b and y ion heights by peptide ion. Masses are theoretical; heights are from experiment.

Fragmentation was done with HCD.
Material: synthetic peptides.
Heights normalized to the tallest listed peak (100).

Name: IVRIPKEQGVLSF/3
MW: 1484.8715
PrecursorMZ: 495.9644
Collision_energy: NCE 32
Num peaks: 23
166.086 100 y1
213.160 7 b2
241.676 1 b4^2
253.118 47 y2
290.202 1 b5^2
354.250 1 b6^2
366.202 1 y3
369.261 18 b3
418.771 3 b7^2
482.345 24 b4
482.801 5 b8^2
511.311 7 b9^2
560.846 13 b10^2
579.398 3 b5
617.388 6 b11^2
637.367 1 y11^2
660.904 4 b12^2
686.901 1 y12^2
707.493 4 b6
836.535 3 b7
964.594 2 b8
1021.615 2 b9
1120.684 1 b10

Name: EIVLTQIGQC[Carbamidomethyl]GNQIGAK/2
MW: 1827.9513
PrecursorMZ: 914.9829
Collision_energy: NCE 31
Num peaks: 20
147.113 9 y1
218.150 6 y2
243.134 71 b2
275.171 35 y3
342.202 54 b3
388.255 18 y4
455.286 12 b4
516.314 7 y5
556.334 7 b5
630.357 4 y6
684.393 6 b6
687.378 19 y7
797.477 4 b7
847.409 24 y8
975.468 9 y9
1032.489 100 y10
1145.573 43 y11
1273.632 15 y12
1374.679 30 y13
1487.763 10 y14

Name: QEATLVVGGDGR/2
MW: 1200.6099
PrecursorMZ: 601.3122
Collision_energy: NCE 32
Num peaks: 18
175.119 3 y1
232.140 40 y2
258.108 21 b2
280.643 1 y6^2
329.146 15 b3
347.167 2 y3
404.189 7 y4
430.193 5 b4
461.210 71 y5
537.283 2 y11^2
543.277 5 b5
560.279 100 y6
642.346 3 b6
659.347 86 y7
772.431 37 y8
873.479 32 y9
944.516 46 y10
1073.559 6 y11

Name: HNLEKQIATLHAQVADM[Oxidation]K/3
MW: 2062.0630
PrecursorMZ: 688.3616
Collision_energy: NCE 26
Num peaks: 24
147.113 15 y1
252.109 26 b2
294.148 56 y2
365.193 5 b3
458.221 16 y8^2
494.236 6 b4
518.283 5 b9^2
574.825 6 b10^2
579.281 5 y5
643.354 36 b11^2
678.873 29 b12^2
707.339 6 y6
742.902 14 b13^2
778.376 25 y7
785.424 13 y14^2
792.436 6 b14^2
827.955 5 b15^2
849.946 5 y15^2
885.468 100 b16^2
906.488 23 y16^2
915.435 20 y8
958.986 6 b17^2
963.509 24 y17^2
1035.558 4 b9

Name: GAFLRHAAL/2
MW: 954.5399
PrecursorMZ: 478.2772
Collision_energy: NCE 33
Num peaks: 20
129.066 15 b2
132.102 21 y1
203.139 22 y2
274.176 2 y3
276.134 18 b3
340.714 5 y6^2
341.693 93 b6^2
377.211 100 b7^2
389.218 3 b4
411.235 9 y4
412.730 52 b8^2
414.248 21 y7^2
449.767 7 y8^2
545.319 38 b5
567.336 43 y5
680.420 54 y6
682.378 64 b6
753.415 26 b7
824.453 15 b8
827.489 50 y7

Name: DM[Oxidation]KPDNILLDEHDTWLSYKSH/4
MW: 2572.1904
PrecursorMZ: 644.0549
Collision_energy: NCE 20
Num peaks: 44
156.077 6 y1
243.109 5 y2
263.070 12 b2
267.637 3 y4^2
311.153 13 y5^2
359.147 3 b6^2
367.695 9 y6^2
371.204 6 y3
391.165 6 b3
415.689 22 b7^2
425.204 4 y10^3
460.735 3 y7^2
468.218 9 y11^3
472.231 22 b8^2
506.560 3 y12^3
511.259 3 y8^2
528.773 7 b9^2
534.267 13 y4
544.255 16 y13^3
568.772 4 y9^2
581.949 15 y14^3
586.287 5 b10^2
613.945 9 b15^3
619.644 3 y15^3
621.299 61 y5
637.302 15 y10^2
651.640 2 b16^3
680.651 4 b17^3
701.823 13 y11^2
717.287 17 b6
728.352 40 y18^3
734.383 12 y6
759.336 47 y12^2
771.050 21 y19^3
776.851 3 b13^2
806.714 4 b20^3
815.878 100 y13^2
827.375 16 b14^2
830.371 37 b7
872.420 48 y14^2
920.415 32 b15^2
943.455 11 b8
976.957 6 b16^2
1171.566 3 b10

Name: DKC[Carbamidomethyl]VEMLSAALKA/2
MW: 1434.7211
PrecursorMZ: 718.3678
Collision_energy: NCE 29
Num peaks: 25
218.150 100 y2
244.129 61 b2
331.234 29 y3
402.271 20 y4
404.160 72 b3
473.308 17 y5
503.228 34 b4
517.736 5 b9^2
553.254 9 b10^2
560.340 41 y6
596.807 5 y11^2
632.271 20 b5
660.854 34 y12^2
673.424 22 y7
673.844 5 b12^2
763.311 17 b6
804.465 42 y8
876.395 21 b7
933.507 88 y9
963.427 7 b8
1032.576 59 y10
1034.464 18 b9
1105.502 45 b10
1192.606 80 y11
1218.586 38 b11

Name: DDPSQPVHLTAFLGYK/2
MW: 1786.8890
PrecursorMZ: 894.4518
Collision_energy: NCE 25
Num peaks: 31
147.113 5 y1
310.176 3 y2
328.114 3 b3
367.198 7 y3
415.146 2 b4
480.282 3 y4
525.293 2 y9^2
543.205 8 b5
623.353 9 y11^2
627.350 3 y5
687.382 2 y12^2
698.387 3 y6
730.898 2 y13^2
739.326 2 b7
739.867 2 b14^2
779.425 100 y14^2
799.435 5 y7
836.938 11 y15^2
876.385 2 b8
912.519 6 y8
989.469 4 b9
1049.578 9 y9
1090.516 1 b10
1148.646 1 y10
1161.553 1 b11
1245.699 34 y11
1308.622 2 b12
1373.758 1 y12
1421.706 2 b13
1478.727 2 b14
1641.791 2 b15